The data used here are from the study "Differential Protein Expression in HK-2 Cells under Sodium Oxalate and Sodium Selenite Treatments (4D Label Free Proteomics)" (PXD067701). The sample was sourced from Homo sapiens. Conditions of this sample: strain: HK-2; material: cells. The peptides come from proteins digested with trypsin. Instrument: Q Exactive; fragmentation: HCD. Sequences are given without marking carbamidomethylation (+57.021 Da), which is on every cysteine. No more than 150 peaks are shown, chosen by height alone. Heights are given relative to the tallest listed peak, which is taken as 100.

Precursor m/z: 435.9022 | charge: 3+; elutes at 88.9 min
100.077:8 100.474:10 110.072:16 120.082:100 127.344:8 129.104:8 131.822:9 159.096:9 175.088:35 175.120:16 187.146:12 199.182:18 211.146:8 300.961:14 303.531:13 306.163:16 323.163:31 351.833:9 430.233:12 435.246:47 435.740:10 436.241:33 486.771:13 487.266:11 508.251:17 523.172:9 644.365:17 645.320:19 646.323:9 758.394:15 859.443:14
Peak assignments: 175.12: y1+ +R, 508.25: y4+ +FEG, 645.32: y5+ +H, 323.16: y5++, 758.39: y6+ +L, 859.44: y7+ +T, 430.23: y7++, 486.77: y8++ +L, 306.16: a2+, 110.07: immonium H, 120.08: immonium F, 646.32: y5+ isotope
Hits:
* FWLTLHFEGR (0.99)
Molecular formula: C64H88N16O14
Theoretical neutral mass: 1304.6666 Da
Bond coverage: 6 of 9
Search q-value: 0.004
Protein match: Protein-glutamine gamma-glutamyltransferase 2 (TGM2, P21980)